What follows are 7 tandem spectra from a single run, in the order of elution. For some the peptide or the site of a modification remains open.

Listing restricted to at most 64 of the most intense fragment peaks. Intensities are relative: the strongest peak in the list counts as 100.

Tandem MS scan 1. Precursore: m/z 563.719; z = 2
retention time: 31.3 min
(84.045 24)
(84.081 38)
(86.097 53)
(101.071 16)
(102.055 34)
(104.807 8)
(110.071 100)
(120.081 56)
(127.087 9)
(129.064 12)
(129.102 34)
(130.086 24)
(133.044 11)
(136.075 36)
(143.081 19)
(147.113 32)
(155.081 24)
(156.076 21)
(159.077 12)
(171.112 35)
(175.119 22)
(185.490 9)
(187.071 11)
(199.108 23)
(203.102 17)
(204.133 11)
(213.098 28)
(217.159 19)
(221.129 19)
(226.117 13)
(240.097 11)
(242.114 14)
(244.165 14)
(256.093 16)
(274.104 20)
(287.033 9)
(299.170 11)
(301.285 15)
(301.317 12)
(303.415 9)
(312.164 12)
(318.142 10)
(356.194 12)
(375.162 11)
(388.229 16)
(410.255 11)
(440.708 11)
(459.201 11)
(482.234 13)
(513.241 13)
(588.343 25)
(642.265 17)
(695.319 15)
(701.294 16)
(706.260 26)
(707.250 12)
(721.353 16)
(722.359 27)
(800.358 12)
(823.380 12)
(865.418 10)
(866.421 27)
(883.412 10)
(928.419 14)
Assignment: GDTFSC[Carbamidomethyl]M[Oxidation]VGH
Assignment confidence: probable
Chemical formula: C45H67N13O17S2
Theoretical neutral mass: 1125.4219 Da
Taxon: Homo sapiens
Specificity: one end was not made by the enzyme
Explained peaks:
(84.045 24) [unknown]
(84.081 38) [unknown]
(86.097 53) [unknown]
(101.071 16) [unknown]
(102.055 34) [unknown]
(104.807 8) [unknown]
(110.071 100) [Imm-H]
(120.081 56) [Imm-F]
(127.087 9) [unknown]
(129.064 12) [unknown]
(129.102 34) [unknown]
(130.086 24) [unknown]
(133.044 11) [Imm-C(cam)]
(136.075 36) [unknown]
(143.081 19) [unknown]
(147.113 32) [unknown]
(155.081 24) [unknown]
(156.076 21) [y1]
(159.077 12) [unknown]
(171.112 35) [unknown]
(175.119 22) [unknown]
(185.490 9) [unknown]
(187.071 11) [unknown]
(199.108 23) [unknown]
(203.102 17) [unknown]
(204.133 11) [unknown]
(213.098 28) [y2]
(217.159 19) [unknown]
(221.129 19) [unknown]
(226.117 13) [unknown]
(240.097 11) [unknown]
(242.114 14) [unknown]
(244.165 14) [unknown]
(256.093 16) [b3-H2O]
(274.104 20) [b3]
(287.033 9) [unknown]
(299.170 11) [unknown]
(301.285 15) [unknown]
(301.317 12) [unknown]
(303.415 9) [unknown]
(312.164 12) [y3]
(318.142 10) [unknown]
(356.194 12) [unknown]
(375.162 11) [unknown]
(388.229 16) [unknown]
(410.255 11) [unknown]
(440.708 11) [unknown]
(459.201 11) [y4]
(482.234 13) [unknown]
(513.241 13) [unknown]
(588.343 25) [unknown]
(642.265 17) [y6-CH4SO]
(695.319 15) [unknown]
(701.294 16) [unknown]
(706.260 26) [y6]
(707.250 12) [unknown]
(721.353 16) [unknown]
(722.359 27) [unknown]
(800.358 12) [unknown]
(823.380 12) [unknown]
(865.418 10) [unknown]
(866.421 27) [unknown]
(883.412 10) [unknown]
(928.419 14) [unknown]

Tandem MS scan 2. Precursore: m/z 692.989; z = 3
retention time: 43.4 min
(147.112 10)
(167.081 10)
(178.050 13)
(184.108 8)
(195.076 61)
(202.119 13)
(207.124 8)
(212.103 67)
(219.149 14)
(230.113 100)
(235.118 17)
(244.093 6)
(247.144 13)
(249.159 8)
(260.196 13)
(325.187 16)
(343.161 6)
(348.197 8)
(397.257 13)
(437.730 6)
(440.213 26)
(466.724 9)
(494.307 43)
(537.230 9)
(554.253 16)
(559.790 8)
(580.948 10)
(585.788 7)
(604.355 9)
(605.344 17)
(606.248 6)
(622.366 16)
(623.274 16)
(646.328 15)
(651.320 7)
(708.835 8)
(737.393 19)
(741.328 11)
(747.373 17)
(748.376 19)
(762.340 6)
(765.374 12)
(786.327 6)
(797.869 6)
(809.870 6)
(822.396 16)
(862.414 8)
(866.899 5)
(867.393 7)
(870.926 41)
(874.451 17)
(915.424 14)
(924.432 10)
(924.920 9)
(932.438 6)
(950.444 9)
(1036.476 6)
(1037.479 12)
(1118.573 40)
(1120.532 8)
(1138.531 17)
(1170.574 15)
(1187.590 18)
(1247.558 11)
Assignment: unassigned

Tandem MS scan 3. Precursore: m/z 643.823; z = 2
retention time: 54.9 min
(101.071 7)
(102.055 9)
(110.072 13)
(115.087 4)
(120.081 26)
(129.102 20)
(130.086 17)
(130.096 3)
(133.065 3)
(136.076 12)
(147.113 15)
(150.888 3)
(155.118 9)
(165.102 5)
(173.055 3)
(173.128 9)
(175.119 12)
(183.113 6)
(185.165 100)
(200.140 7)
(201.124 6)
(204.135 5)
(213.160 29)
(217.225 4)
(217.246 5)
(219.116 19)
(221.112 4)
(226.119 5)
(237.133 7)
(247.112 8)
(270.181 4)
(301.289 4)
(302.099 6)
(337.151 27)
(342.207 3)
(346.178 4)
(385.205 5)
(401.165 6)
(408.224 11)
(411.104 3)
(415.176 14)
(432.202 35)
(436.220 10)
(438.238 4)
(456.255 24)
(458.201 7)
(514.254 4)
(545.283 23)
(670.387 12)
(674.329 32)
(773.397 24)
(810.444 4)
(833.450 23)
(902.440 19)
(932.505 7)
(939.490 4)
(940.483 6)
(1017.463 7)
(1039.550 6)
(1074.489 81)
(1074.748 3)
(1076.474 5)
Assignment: LVGDEVELPC[Carbamidomethyl]R
Assignment confidence: confident
Chemical formula: C54H91N15O19S
Theoretical neutral mass: 1285.6336 Da
Taxon: Homo sapiens
Specificity: one end was not made by the enzyme
Explained peaks:
(101.071 7) [unknown]
(102.055 9) [Imm-E]
(110.072 13) [unknown]
(115.087 4) [unknown]
(120.081 26) [unknown]
(129.102 20) [unknown]
(130.086 17) [unknown]
(130.096 3) [unknown]
(133.065 3) [unknown]
(136.076 12) [unknown]
(147.113 15) [unknown]
(150.888 3) [unknown]
(155.118 9) [unknown]
(165.102 5) [unknown]
(173.055 3) [GD internal]
(173.128 9) [unknown]
(175.119 12) [y1]
(183.113 6) [unknown]
(185.165 100) [a2]
(200.140 7) [unknown]
(201.124 6) [unknown]
(204.135 5) [unknown]
(213.160 29) [b2]
(217.225 4) [unknown]
(217.246 5) [unknown]
(219.116 19) [unknown]
(221.112 4) [unknown]
(226.119 5) [unknown]
(237.133 7) [unknown]
(247.112 8) [unknown]
(270.181 4) [b3]
(301.289 4) [unknown]
(302.099 6) [GDE internal]
(337.151 27) [unknown]
(342.207 3) [unknown]
(346.178 4) [unknown]
(385.205 5) [b4]
(401.165 6) [VGDE internal]
(408.224 11) [unknown]
(411.104 3) [unknown]
(415.176 14) [y3-NH3]
(432.202 35) [y3]
(436.220 10) [unknown]
(438.238 4) [unknown]
(456.255 24) [unknown]
(458.201 7) [unknown]
(514.254 4) [b5]
(545.283 23) [y4]
(670.387 12) [unknown]
(674.329 32) [y5]
(773.397 24) [y6]
(810.444 4) [unknown]
(833.450 23) [unknown]
(902.440 19) [y7]
(932.505 7) [unknown]
(939.490 4) [unknown]
(940.483 6) [unknown]
(1017.463 7) [y8]
(1039.550 6) [unknown]
(1074.489 81) [y9]
(1074.748 3) [unknown]
(1076.474 5) [unknown]

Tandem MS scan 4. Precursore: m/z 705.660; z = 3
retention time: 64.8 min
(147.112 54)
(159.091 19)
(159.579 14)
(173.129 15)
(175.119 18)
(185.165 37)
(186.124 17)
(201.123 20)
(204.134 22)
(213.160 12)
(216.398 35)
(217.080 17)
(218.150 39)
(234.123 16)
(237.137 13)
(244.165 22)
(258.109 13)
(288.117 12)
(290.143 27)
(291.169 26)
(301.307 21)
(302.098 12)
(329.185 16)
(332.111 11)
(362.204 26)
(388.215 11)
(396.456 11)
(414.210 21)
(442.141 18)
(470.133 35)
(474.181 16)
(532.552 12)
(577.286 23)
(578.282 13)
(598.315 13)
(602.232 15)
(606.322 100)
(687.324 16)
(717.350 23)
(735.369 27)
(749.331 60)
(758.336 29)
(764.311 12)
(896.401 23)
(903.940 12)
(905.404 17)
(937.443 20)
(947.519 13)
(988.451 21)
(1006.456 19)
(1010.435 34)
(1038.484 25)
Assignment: LYHSE[Carbamidomethyl]AFTVNFGDTEEAK
Assignment confidence: possible
Could also be: LYH[Carbamidomethyl]SEAFTVNFGDTEEAK, unlikely
Explained peaks for the first candidate:
(147.112 54) [y1]
(159.091 19) [unknown]
(159.579 14) [unknown]
(173.129 15) [unknown]
(175.119 18) [unknown]
(185.165 37) [unknown]
(186.124 17) [unknown]
(201.123 20) [y2-NH3]
(204.134 22) [unknown]
(213.160 12) [unknown]
(216.398 35) [unknown]
(217.080 17) [unknown]
(218.150 39) [y2]
(234.123 16) [unknown]
(237.137 13) [unknown]
(244.165 22) [unknown]
(258.109 13) [unknown]
(288.117 12) [unknown]
(290.143 27) [unknown]
(291.169 26) [unknown]
(301.307 21) [unknown]
(302.098 12) [unknown]
(329.185 16) [y3-H2O]
(332.111 11) [unknown]
(362.204 26) [unknown]
(388.215 11) [unknown]
(396.456 11) [unknown]
(414.210 21) [b3]
(442.141 18) [unknown]
(470.133 35) [unknown]
(474.181 16) [unknown]
(532.552 12) [unknown]
(577.286 23) [y5]
(578.282 13) [unknown]
(598.315 13) [unknown]
(602.232 15) [unknown]
(606.322 100) [unknown]
(687.324 16) [unknown]
(717.350 23) [unknown]
(735.369 27) [unknown]
(749.331 60) [y7]
(758.336 29) [b6]
(764.311 12) [unknown]
(896.401 23) [y8]
(903.940 12) [unknown]
(905.404 17) [b7]
(937.443 20) [unknown]
(947.519 13) [unknown]
(988.451 21) [b8-H2O]
(1006.456 19) [b8]
(1010.435 34) [y9]
(1038.484 25) [unknown]

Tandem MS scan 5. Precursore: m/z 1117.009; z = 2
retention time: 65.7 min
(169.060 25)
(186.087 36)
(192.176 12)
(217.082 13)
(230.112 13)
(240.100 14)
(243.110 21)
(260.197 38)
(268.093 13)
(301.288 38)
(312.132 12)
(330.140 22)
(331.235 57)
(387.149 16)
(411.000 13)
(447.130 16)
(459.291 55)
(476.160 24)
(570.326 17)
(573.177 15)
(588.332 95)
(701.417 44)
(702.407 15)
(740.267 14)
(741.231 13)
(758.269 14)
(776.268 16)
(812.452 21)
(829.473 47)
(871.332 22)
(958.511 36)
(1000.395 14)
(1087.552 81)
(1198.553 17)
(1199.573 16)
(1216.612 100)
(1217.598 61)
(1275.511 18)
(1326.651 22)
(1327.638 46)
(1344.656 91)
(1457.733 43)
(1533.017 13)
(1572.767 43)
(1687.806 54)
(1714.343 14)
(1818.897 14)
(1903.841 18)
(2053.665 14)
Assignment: GQGSSEDDLQEEEQIEQAIK
Assignment confidence: confident
Chemical formula: C90H145N25O41
Theoretical neutral mass: 2232.0030 Da
Taxon: Homo sapiens
Specificity: one end was not made by the enzyme
Explained peaks:
(169.060 25) [b2-NH3]
(186.087 36) [b2]
(192.176 12) [unknown]
(217.082 13) [SE internal]
(230.112 13) [unknown]
(240.100 14) [unknown]
(243.110 21) [b3]
(260.197 38) [y2]
(268.093 13) [unknown]
(301.288 38) [unknown]
(312.132 12) [b4-H2O]
(330.140 22) [b4]
(331.235 57) [y3]
(387.149 16) [QEE internal]
(411.000 13) [unknown]
(447.130 16) [unknown]
(459.291 55) [y4]
(476.160 24) [unknown]
(570.326 17) [y5-H2O]
(573.177 15) [unknown]
(588.332 95) [y5]
(701.417 44) [y6]
(702.407 15) [unknown]
(740.267 14) [unknown]
(741.231 13) [unknown]
(758.269 14) [b8-H2O]
(776.268 16) [b8]
(812.452 21) [y7-NH3]
(829.473 47) [y7]
(871.332 22) [b9-H2O]
(958.511 36) [y8]
(1000.395 14) [b10-NH3]
(1087.552 81) [y9]
(1198.553 17) [unknown]
(1199.573 16) [y10-NH3]
(1216.612 100) [y10]
(1217.598 61) [unknown]
(1275.511 18) [b12]
(1326.651 22) [y11-H2O]
(1327.638 46) [y11-NH3]
(1344.656 91) [y11]
(1457.733 43) [y12]
(1533.017 13) [unknown]
(1572.767 43) [y13]
(1687.806 54) [y14]
(1714.343 14) [unknown]
(1818.897 14) [unknown]
(1903.841 18) [y16]
(2053.665 14) [unknown]

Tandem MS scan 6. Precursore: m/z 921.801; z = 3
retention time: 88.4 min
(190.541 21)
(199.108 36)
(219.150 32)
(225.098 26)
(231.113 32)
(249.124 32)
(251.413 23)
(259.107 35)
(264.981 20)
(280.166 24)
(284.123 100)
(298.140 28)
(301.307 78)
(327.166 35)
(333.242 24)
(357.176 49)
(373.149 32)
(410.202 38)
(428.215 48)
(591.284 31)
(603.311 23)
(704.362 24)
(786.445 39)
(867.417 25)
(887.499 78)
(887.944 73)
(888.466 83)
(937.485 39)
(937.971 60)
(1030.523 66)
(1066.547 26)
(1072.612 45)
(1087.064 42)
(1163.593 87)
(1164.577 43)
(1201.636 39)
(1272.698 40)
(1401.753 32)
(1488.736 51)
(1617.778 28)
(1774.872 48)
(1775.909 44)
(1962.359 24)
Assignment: TPSAAYLWVGTGASEAEK[Carbamidomethyl]TGAQELLR
Assignment confidence: probable
Chemical formula: C121H191N33O41
Theoretical neutral mass: 2762.3875 Da
Taxon: Homo sapiens
Explained peaks:
(190.541 21) [unknown]
(199.108 36) [b2]
(219.150 32) [unknown]
(225.098 26) [unknown]
(231.113 32) [unknown]
(249.124 32) [unknown]
(251.413 23) [unknown]
(259.107 35) [unknown]
(264.981 20) [unknown]
(280.166 24) [unknown]
(284.123 100) [unknown]
(298.140 28) [unknown]
(301.307 78) [unknown]
(327.166 35) [PSAA internal]
(333.242 24) [unknown]
(357.176 49) [b4]
(373.149 32) [unknown]
(410.202 38) [b5-H2O]
(428.215 48) [b5]
(591.284 31) [b6]
(603.311 23) [PSAAYL internal]
(704.362 24) [b7]
(786.445 39) [y7]
(867.417 25) [unknown]
(887.499 78) [y8]
(887.944 73) [y17++]
(888.466 83) [unknown]
(937.485 39) [y18++]
(937.971 60) [unknown]
(1030.523 66) [y19++]
(1066.547 26) [unknown]
(1072.612 45) [y9]
(1087.064 42) [y20++]
(1163.593 87) [unknown]
(1164.577 43) [unknown]
(1201.636 39) [y10]
(1272.698 40) [y11]
(1401.753 32) [y12]
(1488.736 51) [y13]
(1617.778 28) [unknown]
(1774.872 48) [y17]
(1775.909 44) [unknown]
(1962.359 24) [unknown]

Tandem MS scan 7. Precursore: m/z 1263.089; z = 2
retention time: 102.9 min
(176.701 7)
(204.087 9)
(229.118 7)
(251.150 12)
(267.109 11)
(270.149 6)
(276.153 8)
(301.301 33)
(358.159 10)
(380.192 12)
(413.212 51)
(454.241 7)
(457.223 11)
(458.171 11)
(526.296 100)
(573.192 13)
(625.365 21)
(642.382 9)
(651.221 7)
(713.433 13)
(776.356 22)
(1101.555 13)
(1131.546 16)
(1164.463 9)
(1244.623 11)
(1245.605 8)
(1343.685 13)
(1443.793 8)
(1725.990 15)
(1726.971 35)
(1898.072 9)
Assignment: M[Oxidation]PC[Carbamidomethyl]AEDYLSVVLNQLC[Trioxidation]VLHEK
Assignment confidence: possible
Explained peaks:
(176.701 7) [unknown]
(204.087 9) [unknown]
(229.118 7) [unknown]
(251.150 12) [LH internal]
(267.109 11) [HE internal]
(270.149 6) [unknown]
(276.153 8) [y2]
(301.301 33) [unknown]
(358.159 10) [unknown]
(380.192 12) [LHE internal]
(413.212 51) [y3]
(454.241 7) [unknown]
(457.223 11) [unknown]
(458.171 11) [PC[Carbamidomethyl]AE internal]
(526.296 100) [y4]
(573.192 13) [PC[Carbamidomethyl]AED internal]
(625.365 21) [y5]
(642.382 9) [unknown]
(651.221 7) [unknown]
(713.433 13) [unknown]
(776.356 22) [y6]
(1101.555 13) [unknown]
(1131.546 16) [y9]
(1164.463 9) [b10-H2O]
(1244.623 11) [y10]
(1245.605 8) [unknown]
(1343.685 13) [y11]
(1443.793 8) [unknown]
(1725.990 15) [unknown]
(1726.971 35) [unknown]
(1898.072 9) [unknown]

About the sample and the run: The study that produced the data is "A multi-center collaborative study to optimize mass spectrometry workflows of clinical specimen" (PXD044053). The biological material was derived from Homo sapiens. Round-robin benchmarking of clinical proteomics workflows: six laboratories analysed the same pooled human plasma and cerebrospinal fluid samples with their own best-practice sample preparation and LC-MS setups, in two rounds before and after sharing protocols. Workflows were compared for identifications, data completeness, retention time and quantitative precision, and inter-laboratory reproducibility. Enzymatic digestion was performed using trypsin. MS2 fragmentation method: HCD.